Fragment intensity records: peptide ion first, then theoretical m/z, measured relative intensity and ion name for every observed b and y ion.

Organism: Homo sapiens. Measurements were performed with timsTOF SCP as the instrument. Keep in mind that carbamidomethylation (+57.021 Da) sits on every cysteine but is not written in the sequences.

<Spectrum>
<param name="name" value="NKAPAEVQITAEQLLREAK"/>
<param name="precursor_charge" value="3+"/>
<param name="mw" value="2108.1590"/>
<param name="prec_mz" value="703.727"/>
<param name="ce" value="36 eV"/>
<mz>243.145 314.182 355.695 476.267 482.272 503.294 529.304 611.315 616.378 729.462 749.933 814.454 838.442 857.520 898.499 934.018 986.563 1057.600 1158.648</mz>
<intensity>44 93 62 47 22 53 26 15 37 34 65 36 40 44 100 63 15 33 49</intensity>
<annotation>"b2" "b3" "b7^2" "b9^2" "b5" "y4" "y9^2" "b6" "y5" "y6" "y13^2" "y14^2" "b8" "y7" "y16^2" "y17^2" "y8" "y9" "y10"</annotation>
</Spectrum>

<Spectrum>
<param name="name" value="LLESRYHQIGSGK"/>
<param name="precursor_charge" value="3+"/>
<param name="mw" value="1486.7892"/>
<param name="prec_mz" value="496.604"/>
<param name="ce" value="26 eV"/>
<mz>227.175 348.188 443.250 450.240 461.272 566.797 589.330 599.351 631.318 671.349 687.860 899.473</mz>
<intensity>66 63 88 76 50 85 7 36 100 49 95 65</intensity>
<annotation>"b2" "y4" "b4" "b7^2" "y5" "y10^2" "y6" "b5" "y11^2" "b12^2" "y12^2" "b7"</annotation>
</Spectrum>

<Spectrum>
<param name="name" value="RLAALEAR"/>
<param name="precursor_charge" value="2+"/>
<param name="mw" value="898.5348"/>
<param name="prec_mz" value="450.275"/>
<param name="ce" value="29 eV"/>
<mz>246.156 341.230 375.199 412.267 525.351 559.320 630.357 654.393 725.430 743.441</mz>
<intensity>75 82 38 33 93 40 55 84 100 77</intensity>
<annotation>"y2" "b3" "y3" "b4" "b5" "y5" "y6" "b6" "b7" "y7"</annotation>
</Spectrum>

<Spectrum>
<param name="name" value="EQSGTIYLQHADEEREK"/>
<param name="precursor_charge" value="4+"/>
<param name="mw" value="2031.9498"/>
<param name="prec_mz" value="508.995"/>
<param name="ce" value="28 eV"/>
<mz>258.108 345.140 345.674 402.162 432.257 438.707 503.210 507.236 561.299 571.265 616.294 627.807 690.342 709.339 765.881 805.369 816.405 844.916 876.406 1013.465 1141.523</mz>
<intensity>14 15 14 7 12 13 13 12 14 15 9 32 15 100 13 14 11 12 16 7 7</intensity>
<annotation>"b2" "b3" "y5^2" "b4" "y3" "y7^2" "b5" "y8^2" "y4" "y9^2" "b6" "y10^2" "y5" "y11^2" "y12^2" "y6" "y13^2" "y14^2" "y7" "y8" "y9"</annotation>
</Spectrum>

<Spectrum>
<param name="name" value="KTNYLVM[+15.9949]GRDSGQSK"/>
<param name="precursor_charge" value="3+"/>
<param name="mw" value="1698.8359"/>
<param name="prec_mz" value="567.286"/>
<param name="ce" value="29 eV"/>
<mz>389.196 540.287 597.301 620.340 621.284 733.856 735.854 777.385 786.378 834.406 981.442 1194.594</mz>
<intensity>79 40 40 22 18 54 30 26 100 12 34 34</intensity>
<annotation>"y7^2" "b9^2" "y11^2" "b5" "y6" "b13^2" "y13^2" "y7" "y14^2" "y8" "y9" "b10"</annotation>
</Spectrum>

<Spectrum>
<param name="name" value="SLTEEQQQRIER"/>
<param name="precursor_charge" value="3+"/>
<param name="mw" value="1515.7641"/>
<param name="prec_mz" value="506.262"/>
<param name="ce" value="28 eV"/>
<mz>302.171 351.206 415.236 431.214 479.265 543.786 608.307 658.831 715.373</mz>
<intensity>7 17 7 8 21 24 9 100 10</intensity>
<annotation>"b3" "y5^2" "y6^2" "b4" "y7^2" "y8^2" "y9^2" "y10^2" "y11^2"</annotation>
</Spectrum>

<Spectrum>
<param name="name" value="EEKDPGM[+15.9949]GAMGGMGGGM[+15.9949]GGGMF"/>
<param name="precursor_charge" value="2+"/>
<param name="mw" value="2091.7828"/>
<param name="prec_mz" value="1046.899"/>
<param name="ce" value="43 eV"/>
<mz>354.148 387.187 468.191 502.214 615.227 656.289 672.248 729.269 786.291 803.324 931.383 974.353 1031.374 1162.415 1307.506 1437.509 1591.583</mz>
<intensity>63 97 64 100 38 56 73 38 20 36 56 76 68 71 55 7 17</intensity>
<annotation>"y3" "b3" "y5" "b4" "y6" "b6" "y7" "y8" "y9" "b7" "b9" "y11" "y12" "y13" "b13" "y16" "y18"</annotation>
</Spectrum>

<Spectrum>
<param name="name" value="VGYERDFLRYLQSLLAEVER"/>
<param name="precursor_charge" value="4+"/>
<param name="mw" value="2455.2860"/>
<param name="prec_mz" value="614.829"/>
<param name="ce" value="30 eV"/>
<mz>403.230 532.273 579.330 603.310 605.304 716.394 720.331 770.899 814.415</mz>
<intensity>23 49 100 33 39 50 39 21 41</intensity>
<annotation>"y3" "y4" "y10^2" "y5" "b5" "y6" "b6" "b12^2" "b13^2"</annotation>
</Spectrum>